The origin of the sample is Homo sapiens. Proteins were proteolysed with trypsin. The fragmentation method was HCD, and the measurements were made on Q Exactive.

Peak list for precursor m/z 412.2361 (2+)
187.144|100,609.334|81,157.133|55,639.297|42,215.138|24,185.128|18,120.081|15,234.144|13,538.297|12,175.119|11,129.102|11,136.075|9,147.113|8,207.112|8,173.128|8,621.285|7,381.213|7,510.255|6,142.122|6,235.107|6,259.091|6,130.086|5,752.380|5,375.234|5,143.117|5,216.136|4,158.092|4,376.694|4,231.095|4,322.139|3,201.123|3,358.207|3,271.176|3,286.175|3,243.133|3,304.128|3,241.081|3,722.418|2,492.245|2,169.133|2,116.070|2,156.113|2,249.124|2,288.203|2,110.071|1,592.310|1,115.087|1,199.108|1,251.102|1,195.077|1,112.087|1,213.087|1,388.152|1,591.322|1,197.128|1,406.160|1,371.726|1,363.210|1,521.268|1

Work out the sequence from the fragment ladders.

The 2+ precursor ion, m/z 412.2361, has neutral mass 822.458 Da.

Beginning at water plus a proton (19.018), read the y ions from the C-terminus:
y1 175.119: +156.101 = R
y2 288.203: +113.084 = L/I
y3 375.234: +87.031 = S
y4 538.297: +163.063 = Y
y5 609.334: +71.037 = A
y6 722.418: +113.084 = L/I
Final y -> MH+: 101.05 = T

Take a proton (1.007) as the start and read the b series from the N-terminus:
b2 215.138: +214.131 = a gap that fits L/I + T (order open)
b3 286.175: +71.037 = A

Spectrum assigned to TIAYSIR (calc. 822.460 Da). Note that the steps do not separate L from I.

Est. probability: 0.99
Annotation:
immonium R-NH3 112.087
immonium Y 136.075
int IA-CO 157.133
y1-NH3+ 158.092
int SI-CO 173.128
y1+ 175.119
int IA 185.128
a2+ 187.144
b2-H2O+ 197.128
int SI 201.123
int AY-CO 207.112
b2+ 215.138
int AY 235.107
int YS 251.102
y2-NH3+ 271.176
b3+ 286.175
y2+ 288.203
int AYS-H2O 304.128
int AYS 322.139
y3-NH3+ 358.207
y3+ 375.234
y4-NH3+ 521.268
y4+ 538.297
y5-H2O+ 591.322
y5-NH3+ 592.310
y5+ 609.334
y6+ 722.418